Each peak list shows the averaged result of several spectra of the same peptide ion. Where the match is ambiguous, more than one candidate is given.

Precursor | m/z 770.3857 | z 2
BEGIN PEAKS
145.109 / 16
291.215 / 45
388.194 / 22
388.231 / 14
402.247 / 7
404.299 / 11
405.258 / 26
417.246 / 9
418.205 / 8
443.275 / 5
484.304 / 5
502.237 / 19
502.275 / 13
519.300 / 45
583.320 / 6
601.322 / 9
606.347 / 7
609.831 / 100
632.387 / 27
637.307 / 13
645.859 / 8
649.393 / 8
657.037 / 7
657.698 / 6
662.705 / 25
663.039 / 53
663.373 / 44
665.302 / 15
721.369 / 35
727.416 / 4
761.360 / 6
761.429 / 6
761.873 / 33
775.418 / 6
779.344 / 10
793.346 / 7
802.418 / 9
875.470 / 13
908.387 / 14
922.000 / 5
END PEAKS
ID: (+144.10)-QDNYNEINNK(+144.10)
Assignment confidence: 0.99
Runners-up: none
PTMs: an iTRAQ 4-plex tag on the N-terminus and an iTRAQ 4-plex tag on K10
Chemical formula: C59[13C]6H102N18[15N]2O23
Intensity explained: 46%
Bond coverage: 8 of 9
Explained peaks: intact tag at 145.109 | y(1) at 291.215 | b(2) at 388.194 | y(2)-NH3 at 388.231 | y(2) at 405.258 | b(3) at 502.237 | y(3)-NH3 at 502.275 | y(3) at 519.300 | y(4) at 632.387 | a(4) at 637.307 | b(4) at 665.302 | y(5) at 761.429 | precursor-NH3++ at 761.873 | b(5) at 779.344 | y(6) at 875.470 | b(6) at 908.387

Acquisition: The analysed material came from Plasmodium falciparum. Fragmented using HCD.